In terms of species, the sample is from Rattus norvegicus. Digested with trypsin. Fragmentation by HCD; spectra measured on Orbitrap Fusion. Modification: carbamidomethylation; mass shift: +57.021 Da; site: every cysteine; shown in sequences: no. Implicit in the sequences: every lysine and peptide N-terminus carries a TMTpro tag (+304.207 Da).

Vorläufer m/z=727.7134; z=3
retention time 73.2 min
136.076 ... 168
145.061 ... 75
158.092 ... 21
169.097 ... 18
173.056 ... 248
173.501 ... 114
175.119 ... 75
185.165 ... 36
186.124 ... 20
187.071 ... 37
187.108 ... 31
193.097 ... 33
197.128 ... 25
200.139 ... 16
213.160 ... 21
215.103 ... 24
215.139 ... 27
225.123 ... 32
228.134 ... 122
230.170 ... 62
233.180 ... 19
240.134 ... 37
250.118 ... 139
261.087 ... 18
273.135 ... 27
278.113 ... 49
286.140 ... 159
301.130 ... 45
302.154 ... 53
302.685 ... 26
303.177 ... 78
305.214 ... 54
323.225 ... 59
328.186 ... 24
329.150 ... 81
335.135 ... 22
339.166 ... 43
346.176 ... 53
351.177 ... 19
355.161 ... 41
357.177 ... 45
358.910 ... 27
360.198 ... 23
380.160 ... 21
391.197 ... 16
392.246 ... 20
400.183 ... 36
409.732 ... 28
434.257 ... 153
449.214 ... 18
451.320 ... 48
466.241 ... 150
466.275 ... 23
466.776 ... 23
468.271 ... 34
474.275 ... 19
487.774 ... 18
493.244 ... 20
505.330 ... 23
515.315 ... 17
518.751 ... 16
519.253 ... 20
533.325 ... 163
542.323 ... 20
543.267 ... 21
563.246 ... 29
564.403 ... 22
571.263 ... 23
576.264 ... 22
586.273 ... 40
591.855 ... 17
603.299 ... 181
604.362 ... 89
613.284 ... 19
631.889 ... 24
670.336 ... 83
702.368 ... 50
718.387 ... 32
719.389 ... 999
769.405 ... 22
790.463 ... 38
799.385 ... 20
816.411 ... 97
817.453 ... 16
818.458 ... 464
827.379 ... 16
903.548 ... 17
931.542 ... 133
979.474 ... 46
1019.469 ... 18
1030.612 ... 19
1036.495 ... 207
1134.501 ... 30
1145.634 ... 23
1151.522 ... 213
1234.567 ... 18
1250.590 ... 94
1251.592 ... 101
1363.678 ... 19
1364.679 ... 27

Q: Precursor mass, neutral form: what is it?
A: Result 2180.118 Da; calc: (m/z − 1.00728) × 3.

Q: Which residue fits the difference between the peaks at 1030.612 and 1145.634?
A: The gap comes to 115.022. The residue that fits is aspartate (D), residue mass 115.027.

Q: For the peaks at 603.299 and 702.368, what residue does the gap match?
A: The gap equals 99.069 and corresponds to valine (V), which has a residue mass of 99.068.

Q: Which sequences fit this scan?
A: EVADVLVDGYNVHYGAR (99%)

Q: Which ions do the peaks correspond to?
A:
m/z 136.076: immonium Y
m/z 145.061: int. DG-CO
m/z 158.092: y1-NH3
m/z 173.056: int. DG
m/z 175.119: y1
m/z 185.165: int. VL-CO
m/z 187.071: int. AD
m/z 187.108: int. DV-CO
m/z 213.160: int. VL
m/z 215.103: int. DV
m/z 250.118: int. YN-CO
m/z 273.135: int. HY-CO
m/z 278.113: int. YN
m/z 286.140: int. VAD
m/z 301.130: int. HY
m/z 302.154: y5++
m/z 303.177: y3
m/z 305.214: whole tag
m/z 328.186: int. DVL
m/z 335.135: int. GYN
m/z 351.177: int. NVH
m/z 434.257: b1
m/z 449.214: y4-NH3
m/z 466.241: y4
m/z 505.330: a2
m/z 515.315: b2-H2O
m/z 518.751: y9++
m/z 519.253: y9++ M+1
m/z 533.325: b2
m/z 576.264: y10++
m/z 586.273: y5-NH3
m/z 603.299: y5
m/z 604.362: b3
m/z 702.368: y6
m/z 719.389: b4
m/z 790.463: a5
m/z 799.385: y7-NH3
m/z 816.411: y7
m/z 818.458: b5
m/z 903.548: a6
m/z 931.542: b6
m/z 979.474: y8
m/z 1019.469: y9-NH3
m/z 1030.612: b7
m/z 1036.495: y9
m/z 1134.501: y10-NH3
m/z 1145.634: b8
m/z 1151.522: y10
m/z 1250.590: y11
m/z 1251.592: y11 M+1
m/z 1363.678: y12
m/z 1364.679: y12 M+1